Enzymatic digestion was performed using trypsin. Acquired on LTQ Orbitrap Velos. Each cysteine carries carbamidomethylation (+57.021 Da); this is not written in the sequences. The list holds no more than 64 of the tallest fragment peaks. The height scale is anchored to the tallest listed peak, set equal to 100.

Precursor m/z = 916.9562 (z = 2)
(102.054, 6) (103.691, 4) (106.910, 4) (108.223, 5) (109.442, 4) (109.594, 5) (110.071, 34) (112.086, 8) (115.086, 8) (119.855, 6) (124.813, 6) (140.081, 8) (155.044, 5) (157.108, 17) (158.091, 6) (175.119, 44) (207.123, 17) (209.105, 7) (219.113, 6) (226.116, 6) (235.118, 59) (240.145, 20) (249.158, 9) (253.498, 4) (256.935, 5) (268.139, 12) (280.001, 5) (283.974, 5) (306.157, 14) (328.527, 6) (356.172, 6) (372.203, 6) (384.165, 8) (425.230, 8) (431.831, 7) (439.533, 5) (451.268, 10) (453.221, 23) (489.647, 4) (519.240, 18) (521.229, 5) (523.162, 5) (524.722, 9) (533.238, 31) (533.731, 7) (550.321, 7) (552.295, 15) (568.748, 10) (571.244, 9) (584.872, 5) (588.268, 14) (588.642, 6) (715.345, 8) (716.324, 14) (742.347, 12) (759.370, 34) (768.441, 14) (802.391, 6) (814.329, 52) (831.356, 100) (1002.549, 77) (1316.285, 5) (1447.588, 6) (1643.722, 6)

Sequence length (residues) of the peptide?
15 amino acid residues.

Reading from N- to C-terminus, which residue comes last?
Arginine, i.e. R.

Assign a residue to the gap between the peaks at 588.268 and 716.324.
Observed 128.056, residue mass 128.059, matched to glutamine (Q).

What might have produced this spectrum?
RQSSEQDPHAFVYIR 99%

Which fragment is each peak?
E immonium (102.054), H immonium (110.071), R-NH3 immonium (112.086), y1-H2O+ (157.108), y1-NH3+ (158.091), y1+ (175.119), int. PH-CO (207.123), int. HA (209.105), int. AF (219.113), int. PH (235.118), b2-NH3+ (268.139), int. PHA (306.157), int. HAF (356.172), b3+ (372.203), y3+ (451.268), int. PHAF (453.221), b9-NH3++ (524.722), b9++ (533.238), int. PHAFV (552.295), b10++ (568.748), b5-NH3+ (571.244), b5+ (588.268), b6+ (716.324), y6+ (768.441), b7-NH3+ (814.329), b7+ (831.356), y8+ (1002.549)

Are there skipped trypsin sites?
Missed sites: 1, after R1.

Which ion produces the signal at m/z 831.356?
The signal at m/z 831.356 corresponds to b7+, namely the first 7 residues (RQSSEQD), charge 1+.

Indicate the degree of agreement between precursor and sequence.
The m/z should be 916.9555 in theory, so the error is +0.7 ppm.

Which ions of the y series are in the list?
y1, y3, y6 and y8.